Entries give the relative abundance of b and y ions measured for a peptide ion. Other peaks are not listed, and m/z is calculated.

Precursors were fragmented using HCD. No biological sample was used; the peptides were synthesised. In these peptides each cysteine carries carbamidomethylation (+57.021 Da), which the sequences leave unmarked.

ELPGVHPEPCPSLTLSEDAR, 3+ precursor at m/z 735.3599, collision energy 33
791.389:1000 y7
577.258:822 y5
246.156:746 y2
981.473:586 y18^2
690.342:532 y6
1088.558:468 y10
904.473:321 y8
991.505:201 y9
243.134:186 b2
175.119:181 y1
1116.514:155 b10
544.783:128 y10^2
361.183:113 y3
490.226:107 y4
1345.642:96 y12
1571.737:60 y14
673.324:45 y12^2
859.431:35 b8

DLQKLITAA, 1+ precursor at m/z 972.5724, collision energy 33
598.356:1000 b5
357.177:516 b3
711.440:309 b6
229.118:298 b2
485.272:254 b4
616.403:95 y6
883.525:55 b8
812.488:54 b7
744.461:14 y7
262.140:12 y3
375.224:8 y4
857.545:5 y8
161.092:4 y2
488.308:4 y5

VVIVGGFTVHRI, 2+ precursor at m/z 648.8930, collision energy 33
886.489:1000 y8
199.144:769 b2
985.558:618 y9
312.228:389 b3
1098.642:315 y10
493.283:194 y9^2
829.468:191 y7
443.748:125 y8^2
549.825:122 y10^2
625.378:101 y5
425.262:93 y3
772.446:63 y6
524.330:62 y4
288.203:52 y2
599.359:26 y11^2
415.238:25 y7^2
411.297:24 b4
1197.710:13 y11
525.340:11 b6
386.727:9 y6^2
468.318:9 b5
1009.583:6 b10
583.346:6 b11^2
132.102:3 y1

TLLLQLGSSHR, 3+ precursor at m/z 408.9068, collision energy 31
543.263:1000 y5
656.347:875 y6
399.210:521 y3
215.139:501 b2
175.119:444 y1
784.406:415 y7
449.249:182 y8^2
328.223:180 b3
486.242:159 y4
441.307:94 b4
312.178:89 y2
392.707:86 y7^2
897.490:80 y8
505.791:80 y9^2
272.135:75 y5^2

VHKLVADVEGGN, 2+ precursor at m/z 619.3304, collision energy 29
133.061:1000 y1
237.135:586 b2
247.104:586 y3
991.557:485 b9
862.515:429 b8
577.382:395 b5
376.146:382 y4
190.082:359 y2
763.446:347 b7
478.314:334 b4
1001.526:316 y10
496.282:245 b9^2
648.419:236 b6
569.796:227 y11^2
1105.600:205 b11
553.304:200 b11^2
524.793:200 b10^2
661.279:172 y7
382.227:168 b7^2
365.230:163 b3
431.761:158 b8^2
475.215:148 y5
1048.579:145 b10
590.242:61 y6
873.431:58 y9
760.347:45 y8
1138.585:28 y11

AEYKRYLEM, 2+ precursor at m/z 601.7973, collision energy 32
1002.508:1000 y7
501.758:706 y7^2
201.087:592 b2
839.444:562 y6
711.349:407 y5
150.058:344 y1
924.494:315 b7
527.272:296 b8^2
1053.536:240 b8
566.279:187 y8^2
811.410:146 b6
648.346:143 b5
462.751:79 b7^2
279.101:73 y2
1131.550:71 y8
420.226:54 y6^2
364.150:39 b3
406.208:30 b6^2
324.677:15 b5^2

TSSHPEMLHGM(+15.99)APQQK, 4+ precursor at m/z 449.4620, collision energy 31
691.831:1000 y12^2
565.264:456 y15^3
500.283:345 y4
775.377:289 y7
461.557:239 y12^3
507.243:228 y13^3
571.320:168 y5
578.784:156 y10^2
147.113:156 y1
189.087:146 b2
275.171:138 y2
456.721:125 y8^2
912.436:122 y8
643.305:92 y11^2
536.254:91 y14^3
648.279:87 b12^2
612.760:80 b11^2
718.355:72 y6
386.192:56 y10^3
513.263:54 y9^2
760.361:48 y13^2
539.243:41 b10^2
1025.520:39 y9
250.645:32 y4^2
340.824:28 b9^3
639.273:26 b6

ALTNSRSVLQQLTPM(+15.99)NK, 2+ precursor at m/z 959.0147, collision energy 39
261.156:1000 y2
505.244:843 y4
1070.595:595 b10
1198.654:556 b11
942.537:478 b9
1412.786:426 b13
829.453:336 b8
408.191:279 y3
1311.738:265 b12
643.352:252 b6
185.128:236 b2
147.113:223 y1
606.292:171 y5
730.384:156 b7
535.801:116 b10^2
599.831:108 b11^2
415.230:100 b8^2
656.373:86 b12^2

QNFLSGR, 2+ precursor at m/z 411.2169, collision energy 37
319.172:1000 y3
432.257:498 y4
579.325:421 y5
175.119:323 y1
232.140:195 y2
693.368:136 y6
243.109:55 b2
390.177:15 b3

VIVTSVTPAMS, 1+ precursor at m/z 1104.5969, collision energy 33
213.160:1000 b2
405.180:696 y4
312.228:397 b3
506.228:385 y5
413.276:332 b4
237.090:270 y2
500.308:248 b5
700.424:87 b7
599.376:69 b6

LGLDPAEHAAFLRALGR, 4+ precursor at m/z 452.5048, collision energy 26
470.265:1000 y13^3
565.309:535 y16^3
508.607:337 y14^3
704.894:259 y13^2
171.113:124 b2
452.280:115 y8^2
556.328:113 y10^2
546.302:94 y15^3
762.408:89 y14^2
620.849:83 y11^2
656.368:64 y12^2
487.798:50 y9^2
399.224:38 b4
437.914:33 y12^3
464.586:20 b13^3
371.221:18 y10^3
284.197:12 b3
414.235:10 y11^3
696.375:9 b13^2
416.761:8 y7^2
175.119:3 y1
567.314:3 b6